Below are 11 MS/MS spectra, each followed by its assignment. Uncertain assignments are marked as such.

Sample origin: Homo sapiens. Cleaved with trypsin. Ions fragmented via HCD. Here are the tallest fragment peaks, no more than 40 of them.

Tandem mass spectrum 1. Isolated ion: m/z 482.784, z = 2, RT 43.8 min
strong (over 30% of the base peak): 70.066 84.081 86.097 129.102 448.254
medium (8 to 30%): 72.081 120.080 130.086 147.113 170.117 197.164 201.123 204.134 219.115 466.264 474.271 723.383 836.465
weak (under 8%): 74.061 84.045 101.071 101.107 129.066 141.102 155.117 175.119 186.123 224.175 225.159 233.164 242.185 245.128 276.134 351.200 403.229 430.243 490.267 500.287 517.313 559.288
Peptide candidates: {"KLFQPFGK": "99%"}
PTMs: none; Molecular formula: C48H73N11O10; Share of listed intensity explained: 83%
Ions assigned:
70.07  Imm-P
84.05  Imm-Q-NH3
84.08  Imm-K-NH3
86.10  Imm-L/I
101.07  Imm-Q
101.11  a1
120.08  Imm-F
129.10  y1-H2O
130.09  y1-NH3
147.11  y1
186.12  y2-H2O
204.13  y2
224.18  b2-H2O
225.16  b2-NH3
242.19  b2
245.13  int PF
276.13  int FQ
351.20  y3
430.24  y4-H2O
448.25  y4
474.27  precursor-NH3++
500.29  b4-NH3
517.31  b4
559.29  y5-NH3
723.38  y6
836.47  y7

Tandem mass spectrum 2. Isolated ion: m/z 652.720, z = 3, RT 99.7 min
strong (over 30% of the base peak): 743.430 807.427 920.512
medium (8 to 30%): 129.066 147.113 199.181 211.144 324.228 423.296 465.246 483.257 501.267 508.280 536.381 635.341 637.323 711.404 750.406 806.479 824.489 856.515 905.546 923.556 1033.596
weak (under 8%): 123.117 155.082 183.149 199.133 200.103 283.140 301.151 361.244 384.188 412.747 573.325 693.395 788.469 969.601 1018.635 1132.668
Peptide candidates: {"AGATTVPLLVLLGLEM(ox)TLK": "99%"}
PTMs: oxidation on M16; Molecular formula: C89H158N20O26S; Share of listed intensity explained: 86%
Ions assigned:
129.07  b2
147.11  y1
183.15  int PL-CO
200.10  b3
211.14  int PL
283.14  b4-H2O
301.15  b4
324.23  int PLL
361.24  y3
384.19  b5-H2O
423.30  int VPLL
483.26  b6-H2O
501.27  b6
508.28  y4
536.38  int PLLVL
573.33  y5-CH4SO
637.32  y5
693.40  b8-H2O
711.40  b8
743.43  y7-CH4SO
750.41  y6
806.48  b9-H2O
807.43  y7
824.49  b9
856.52  y8-CH4SO
905.55  b10-H2O
920.51  y8
923.56  b10
969.60  y9-CH4SO
1018.64  b11-H2O
1033.60  y9
1132.67  y10

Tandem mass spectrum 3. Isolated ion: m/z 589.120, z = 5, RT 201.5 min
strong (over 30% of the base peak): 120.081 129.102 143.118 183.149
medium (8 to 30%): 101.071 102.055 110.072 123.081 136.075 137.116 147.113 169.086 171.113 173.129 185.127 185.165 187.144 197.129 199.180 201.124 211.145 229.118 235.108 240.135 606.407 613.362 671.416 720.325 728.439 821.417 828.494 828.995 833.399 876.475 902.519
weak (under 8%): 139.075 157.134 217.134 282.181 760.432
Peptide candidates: {"DFAEKELFPIAAQVDKEHLFPAAQVK": "60%"}
Ions assigned:
101.07  Imm-Q
102.06  Imm-E
110.07  Imm-H
120.08  Imm-F
129.10  y1-H2O
147.11  y1
235.11  a2
240.14  int PAA
282.18  int PIA
613.36  y6
720.33  b6
760.43  y7
833.40  b7
876.48  y16++

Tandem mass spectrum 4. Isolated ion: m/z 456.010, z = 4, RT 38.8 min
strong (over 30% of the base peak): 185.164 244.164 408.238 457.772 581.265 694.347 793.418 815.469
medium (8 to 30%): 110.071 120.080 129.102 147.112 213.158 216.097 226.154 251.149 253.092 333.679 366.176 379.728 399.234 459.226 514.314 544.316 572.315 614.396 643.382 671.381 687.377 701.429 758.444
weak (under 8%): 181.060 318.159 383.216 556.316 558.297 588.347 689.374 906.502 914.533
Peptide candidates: {"SQIHDIVLVGGSTRIPK via the M+1 peak": "90%"}
PTMs: none; Molecular formula: C80H138N24O24; Share of listed intensity explained: 79%
Ions assigned:
110.07  Imm-H
129.10  y1-H2O
147.11  y1
185.16  int IV-CO
213.16  int IV
216.10  b2
226.15  y2-H2O
244.16  y2
251.15  int IH
253.09  int HD
366.18  int IHD
379.73  y7++
399.23  y8-H2O++
408.24  y8++
457.77  y9++
514.31  y10++
581.27  b5
614.40  y5
694.35  b6
701.43  y6
758.44  y7
793.42  b7
815.47  y8
906.50  b8
914.53  y9

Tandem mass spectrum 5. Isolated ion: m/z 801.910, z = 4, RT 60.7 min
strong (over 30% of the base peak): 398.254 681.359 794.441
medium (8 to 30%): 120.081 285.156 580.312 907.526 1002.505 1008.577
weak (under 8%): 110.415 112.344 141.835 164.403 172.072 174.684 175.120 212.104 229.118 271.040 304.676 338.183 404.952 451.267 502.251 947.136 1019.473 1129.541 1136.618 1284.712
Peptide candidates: {"NGLSFIETSALDSTNVEAAFQTILTEIYR via the M+1 peak": "45%", "NGLSFIETSALDSTN(deam)VEAAFQTILTEIYR": "35%", "NGLSFIETSALDSTNVEAAFQ(deam)TILTEIYR": "5%"}
Ions assigned (top candidate):
120.08  Imm-F
172.07  b2
175.12  y1
229.12  int LD
285.16  b3
338.18  y2
451.27  y3
580.31  y4
681.36  y5
794.44  y6
907.53  y7
1008.58  y8

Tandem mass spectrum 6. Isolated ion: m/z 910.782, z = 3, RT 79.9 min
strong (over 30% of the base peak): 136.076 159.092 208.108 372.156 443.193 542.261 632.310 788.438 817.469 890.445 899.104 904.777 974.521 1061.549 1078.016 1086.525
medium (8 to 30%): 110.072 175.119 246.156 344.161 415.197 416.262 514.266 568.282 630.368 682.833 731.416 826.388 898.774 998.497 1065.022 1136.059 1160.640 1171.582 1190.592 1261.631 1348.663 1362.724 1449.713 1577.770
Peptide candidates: {"QPYAVSELAGHQTSAESWGTGR(cit)AVAR": "99%"}
PTMs: citrullination on R22; Molecular formula: C117H180N36O40; Share of listed intensity explained: 79%
Ions assigned:
110.07  Imm-H
136.08  Imm-Y
159.09  Imm-W
175.12  y1
208.11  b2-H2O
246.16  y2
372.16  b3-NH3
416.26  y4
443.19  b4-NH3
542.26  b5-NH3
568.28  b11-H2O++
630.37  y6
632.31  b12-H2O++
682.83  b13-H2O++
731.42  y7
788.44  y8
826.39  b16-H2O++
904.78  precursor-H2O+++
974.52  y9
998.50  b10-H2O
1061.55  y10
1078.02  y21-NH3++
1086.53  y21++
1136.06  y22++
1171.58  y23++
1190.59  y11
1261.63  y12
1348.66  y13
1449.71  y14
1577.77  y15

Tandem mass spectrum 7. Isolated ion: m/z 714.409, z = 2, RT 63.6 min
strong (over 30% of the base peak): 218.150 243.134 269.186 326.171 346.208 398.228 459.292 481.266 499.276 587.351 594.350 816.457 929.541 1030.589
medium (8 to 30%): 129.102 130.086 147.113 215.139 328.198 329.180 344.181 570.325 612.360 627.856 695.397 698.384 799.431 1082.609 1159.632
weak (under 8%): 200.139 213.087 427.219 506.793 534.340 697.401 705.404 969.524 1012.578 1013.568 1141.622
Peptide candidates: {"(ac)-IIETLTQQLQAK": "99%"}
PTMs: acetylation on the N-terminus; Molecular formula: C63H110N16O21; Share of listed intensity explained: 97%
Ions assigned:
129.10  y1-H2O
130.09  y1-NH3
147.11  y1
200.14  y2-H2O
215.14  int TL
218.15  y2
243.13  int IE
269.19  b2
326.17  int IET-H2O
328.20  y3-H2O
329.18  y3-NH3
344.18  int IET
346.21  y3
398.23  b3
459.29  y4
481.27  b4-H2O
499.28  b4
506.79  y9-H2O++
570.33  y5-NH3
587.35  y5
594.35  b5-H2O
612.36  b5
627.86  y11-H2O++
695.40  b6-H2O
698.38  y6-NH3
705.40  precursor-H2O++
799.43  y7-NH3
816.46  y7
929.54  y8
969.52  b8
1012.58  y9-H2O
1013.57  y9-NH3
1030.59  y9
1082.61  b9
1141.62  y10-H2O
1159.63  y10

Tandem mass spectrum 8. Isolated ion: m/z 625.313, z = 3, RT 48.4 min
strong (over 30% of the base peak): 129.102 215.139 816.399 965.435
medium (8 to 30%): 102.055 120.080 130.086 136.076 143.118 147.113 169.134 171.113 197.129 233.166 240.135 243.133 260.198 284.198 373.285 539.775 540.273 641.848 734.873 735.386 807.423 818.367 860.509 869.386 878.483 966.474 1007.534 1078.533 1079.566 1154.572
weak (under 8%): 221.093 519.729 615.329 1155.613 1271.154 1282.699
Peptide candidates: {"(ac)-SIYGEKFEDENFILK": "99%"}
PTMs: acetylation on the N-terminus; Molecular formula: C87H128N18O28; Share of listed intensity explained: 55%
Ions assigned:
102.06  a1
120.08  Imm-F
129.10  y1-H2O
130.09  y1-NH3
136.08  Imm-Y
147.11  y1
215.14  a2
221.09  int YG
243.13  b2
260.20  y2
373.29  y3
641.85  y10++
734.87  y12++
816.40  y13++
1154.57  y9

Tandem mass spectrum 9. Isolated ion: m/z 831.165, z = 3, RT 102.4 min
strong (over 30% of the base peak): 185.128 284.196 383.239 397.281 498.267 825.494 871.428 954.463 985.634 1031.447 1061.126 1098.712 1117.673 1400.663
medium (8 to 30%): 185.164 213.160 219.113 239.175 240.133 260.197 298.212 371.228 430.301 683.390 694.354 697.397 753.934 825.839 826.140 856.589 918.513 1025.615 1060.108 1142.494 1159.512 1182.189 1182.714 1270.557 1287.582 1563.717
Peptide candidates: {"KELASALKSALSGHLETVILGLLK": "90%"}
PTMs: none; Molecular formula: C113H199N29O33; Share of listed intensity explained: 47%
Ions assigned:
240.13  b2-H2O
260.20  y2
284.20  int ILG
371.23  b3
397.28  int ILGL
430.30  y4
697.40  b14++
753.93  b15++
825.49  precursor-NH3+++
856.59  y8
918.51  b18++
985.63  y9
1025.62  y20++
1060.11  b21++
1061.13  y21++
1098.71  y10
1117.67  y22++
1182.19  y23++

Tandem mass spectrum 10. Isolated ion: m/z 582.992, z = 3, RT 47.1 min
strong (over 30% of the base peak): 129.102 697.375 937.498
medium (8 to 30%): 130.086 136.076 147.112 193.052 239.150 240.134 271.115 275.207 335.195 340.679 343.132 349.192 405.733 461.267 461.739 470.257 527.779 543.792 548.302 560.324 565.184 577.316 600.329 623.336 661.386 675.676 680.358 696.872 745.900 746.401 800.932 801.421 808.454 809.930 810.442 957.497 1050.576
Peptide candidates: {"KQVFGHLEFLSGEKK": "99%"}
PTMs: none; Molecular formula: C81H127N21O22; Share of listed intensity explained: 80%
Ions assigned:
129.10  y1-H2O
130.09  y1-NH3
147.11  y1
239.15  b2-H2O
240.13  b2-NH3
275.21  y2
340.68  b6-NH3++
349.19  b6++
405.73  b7++
461.27  y4
461.74  b8-NH3++
470.26  b8++
543.79  b9++
548.30  y5
560.32  b5
577.32  precursor-NH3+++
600.33  b10++
661.39  y6
680.36  b6-NH3
697.38  b6
745.90  y13++
746.40  y13++ M+1
800.93  b14++
801.42  y14-NH3++
808.45  y7
809.93  y14++
937.50  y8
1050.58  y9

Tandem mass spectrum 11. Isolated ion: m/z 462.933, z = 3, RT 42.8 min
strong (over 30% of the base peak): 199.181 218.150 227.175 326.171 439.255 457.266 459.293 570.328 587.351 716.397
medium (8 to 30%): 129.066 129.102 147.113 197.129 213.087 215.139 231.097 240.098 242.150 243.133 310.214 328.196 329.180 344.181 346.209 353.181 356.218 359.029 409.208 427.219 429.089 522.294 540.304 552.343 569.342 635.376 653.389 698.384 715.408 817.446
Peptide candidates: {"IIETLTQ(deam)QLQAK": "99%"}
PTMs: deamidation on Q7; Molecular formula: C61H107N15O21; Share of listed intensity explained: 79%
Ions assigned:
129.10  y1-H2O
147.11  y1
197.13  int TL-H2O
199.18  a2
213.09  int ET-H2O
215.14  int TL
218.15  y2
227.18  b2
231.10  int ET
242.15  int QL
243.13  int IE
326.17  int IET-H2O
328.20  y3-H2O
329.18  y3-NH3
344.18  int IET
346.21  y3
356.22  b3
439.26  b4-H2O
457.27  b4
459.29  y4
552.34  b5-H2O
570.33  y5-NH3
587.35  y5
653.39  b6-H2O
716.40  y6
817.45  y7